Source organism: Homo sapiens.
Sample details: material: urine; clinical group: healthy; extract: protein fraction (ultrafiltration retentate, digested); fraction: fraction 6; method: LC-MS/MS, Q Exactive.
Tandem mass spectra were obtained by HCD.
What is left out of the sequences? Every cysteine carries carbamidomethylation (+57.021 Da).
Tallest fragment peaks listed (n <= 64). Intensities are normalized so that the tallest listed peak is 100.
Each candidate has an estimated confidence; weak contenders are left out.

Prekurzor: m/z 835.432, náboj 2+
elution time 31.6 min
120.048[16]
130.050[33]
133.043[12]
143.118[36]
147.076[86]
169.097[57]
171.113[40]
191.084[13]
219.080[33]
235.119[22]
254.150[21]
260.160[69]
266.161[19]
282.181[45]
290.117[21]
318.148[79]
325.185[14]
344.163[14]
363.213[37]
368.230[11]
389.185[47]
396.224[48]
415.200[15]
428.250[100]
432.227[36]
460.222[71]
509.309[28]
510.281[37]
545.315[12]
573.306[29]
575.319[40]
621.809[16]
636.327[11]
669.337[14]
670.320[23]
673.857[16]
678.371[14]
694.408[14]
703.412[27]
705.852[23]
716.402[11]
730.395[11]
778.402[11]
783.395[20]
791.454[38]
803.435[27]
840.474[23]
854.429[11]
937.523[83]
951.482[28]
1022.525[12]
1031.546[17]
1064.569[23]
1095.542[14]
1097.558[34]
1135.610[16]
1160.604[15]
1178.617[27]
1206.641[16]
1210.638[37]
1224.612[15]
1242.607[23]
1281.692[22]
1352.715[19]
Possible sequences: {"GLM(+15.99)AALCPHKFPAIQ": "99%"}
PTMs: oxidation on M3
Formula: C75H120N20O19S2
Monoisotopic mass: 1668.8480 Da
Bond coverage: 12 of 14
Protein's organism: Homo sapiens
Precursor neutral mass: 1668.849 Da
Matched peaks:
120.048[16] [?]
130.050[33] [y(1)-NH3]
133.043[12] [immonium C(cam)]
143.118[36] [a(2)]
147.076[86] [y(1)]
169.097[57] [PA internal]
171.113[40] [b(2)]
191.084[13] [M(+15.99)A-CO internal]
219.080[33] [M(+15.99)A internal]
235.119[22] [PH internal]
254.150[21] [b(3)-CH4SO]
260.160[69] [y(2)]
266.161[19] [HK internal]
282.181[45] [PAI internal]
290.117[21] [M(+15.99)AA internal]
318.148[79] [b(3)]
325.185[14] [b(4)-CH4SO]
344.163[14] [?]
363.213[37] [PHK internal]
368.230[11] [?]
389.185[47] [b(4)]
396.224[48] [b(5)-CH4SO]
415.200[15] [?]
428.250[100] [y(4)]
432.227[36] [a(5)]
460.222[71] [b(5)]
509.309[28] [b(6)-CH4SO]
510.281[37] [PHKF internal]
545.315[12] [a(6)]
573.306[29] [b(6)]
575.319[40] [y(5)]
621.809[16] [b(11)²⁺]
636.327[11] [?]
669.337[14] [b(7)-CH4SO]
670.320[23] [?]
673.857[16] [?]
678.371[14] [PHKFPA internal]
694.408[14] [?]
703.412[27] [y(6)]
705.852[23] [b(13)²⁺]
716.402[11] [?]
730.395[11] [?]
778.402[11] [?]
783.395[20] [?]
791.454[38] [?]
803.435[27] [p-CH4SO²⁺]
840.474[23] [y(7)]
854.429[11] [?]
937.523[83] [y(8)]
951.482[28] [?]
1022.525[12] [?]
1031.546[17] [b(10)-CH4SO]
1064.569[23] [?]
1095.542[14] [b(10)]
1097.558[34] [y(9)]
1135.610[16] [?]
1160.604[15] [?]
1178.617[27] [b(11)-CH4SO]
1206.641[16] [?]
1210.638[37] [y(10)]
1224.612[15] [?]
1242.607[23] [b(11)]
1281.692[22] [?]
1352.715[19] [y(12)]